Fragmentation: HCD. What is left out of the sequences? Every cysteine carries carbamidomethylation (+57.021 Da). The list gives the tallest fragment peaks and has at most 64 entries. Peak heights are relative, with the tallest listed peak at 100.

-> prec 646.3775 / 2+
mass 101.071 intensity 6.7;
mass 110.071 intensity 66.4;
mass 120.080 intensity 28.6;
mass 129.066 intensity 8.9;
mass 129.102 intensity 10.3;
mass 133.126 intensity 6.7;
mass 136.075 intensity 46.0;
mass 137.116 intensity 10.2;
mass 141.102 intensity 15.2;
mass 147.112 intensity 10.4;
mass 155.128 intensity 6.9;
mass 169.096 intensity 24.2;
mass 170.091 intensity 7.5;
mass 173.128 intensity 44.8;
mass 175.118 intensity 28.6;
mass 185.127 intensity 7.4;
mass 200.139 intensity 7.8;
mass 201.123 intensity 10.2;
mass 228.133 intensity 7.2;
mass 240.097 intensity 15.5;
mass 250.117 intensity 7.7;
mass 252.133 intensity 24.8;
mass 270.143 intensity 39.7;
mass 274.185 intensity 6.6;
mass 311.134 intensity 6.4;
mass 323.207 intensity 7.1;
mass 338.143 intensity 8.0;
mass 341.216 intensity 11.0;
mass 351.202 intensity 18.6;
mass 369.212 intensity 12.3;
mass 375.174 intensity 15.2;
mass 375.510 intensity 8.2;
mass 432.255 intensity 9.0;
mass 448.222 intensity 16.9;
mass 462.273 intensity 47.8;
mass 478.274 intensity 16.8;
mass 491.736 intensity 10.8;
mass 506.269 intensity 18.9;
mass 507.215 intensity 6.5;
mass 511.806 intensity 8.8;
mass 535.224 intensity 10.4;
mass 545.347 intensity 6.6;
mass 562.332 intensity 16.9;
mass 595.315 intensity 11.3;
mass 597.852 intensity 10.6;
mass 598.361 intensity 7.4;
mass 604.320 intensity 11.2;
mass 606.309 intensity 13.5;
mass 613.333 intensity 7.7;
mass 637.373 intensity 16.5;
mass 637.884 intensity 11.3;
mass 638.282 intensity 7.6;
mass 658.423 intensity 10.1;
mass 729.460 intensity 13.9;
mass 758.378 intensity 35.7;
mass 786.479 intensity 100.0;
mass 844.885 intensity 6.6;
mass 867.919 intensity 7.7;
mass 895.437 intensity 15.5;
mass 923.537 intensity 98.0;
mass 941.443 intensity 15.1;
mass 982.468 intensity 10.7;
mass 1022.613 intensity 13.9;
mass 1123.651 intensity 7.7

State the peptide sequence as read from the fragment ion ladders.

Taking the precursor at m/z 646.3775 with its charge of 2+, we get a neutral mass of 1290.740 Da.

From the C-terminus, the y series, with water plus one proton (19.018) as its origin:
y1 175.118: +156.100 = R
y ion 432.255: +257.137 = possibly E + K, or R + T (order not shown)
y ion 658.423: +226.168 = possibly L/I + L/I
y ion 729.460: +71.037 = A
y ion 786.479: +57.019 = G
y ion 923.537: +137.058 = H
y ion 1022.613: +99.076 = V
y ion 1123.651: +101.038 = T
Beyond the last y ion, up to the whole peptide (MH+): 168.10 = possibly A + P (order not shown)

b ladder as read from the N-terminus, with a proton (1.007) as the base:
b2 169.096: +168.089 = possibly A + P (order not shown)
b3 270.143: +101.047 = T
b4 369.212: +99.069 = V
b5 506.269: +137.057 = H

Combined: {168.089}TVHGA{226.168}{257.137}R. These steps give only the mass of each gap.

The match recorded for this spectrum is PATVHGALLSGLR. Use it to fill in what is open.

- PA: calculated 168.090, observed 168.089
- LL: calculated 226.168, observed 226.168
- SGL: calculated 257.138, observed 257.137
The peptide's calculated mass is 1290.741 Da.

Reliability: 0.99
Peaks accounted for: 101.07 (internal-GA-CO) | 110.07 (immonium H) | 129.07 (internal-GA) | 141.10 (a2+) | 169.10 (b2+) | 173.13 (internal-TV-CO) | 175.12 (y1+) | 185.13 (internal-AL) | 201.12 (internal-TV) | 252.13 (b3-H2O+) | 270.14 (b3+) | 341.22 (a4+) | 351.20 (b4-H2O+) | 369.21 (b4+) | 432.26 (y4+) | 462.27 (y9++) | 478.27 (a5+) | 506.27 (b5+) | 511.81 (y10++) | 562.33 (y11++) | 597.85 (y12++) | 637.37 (p-H2O++) | 658.42 (y6+) | 729.46 (y7+) | 786.48 (y8+) | 923.54 (y9+) | 1022.61 (y10+) | 1123.65 (y11+)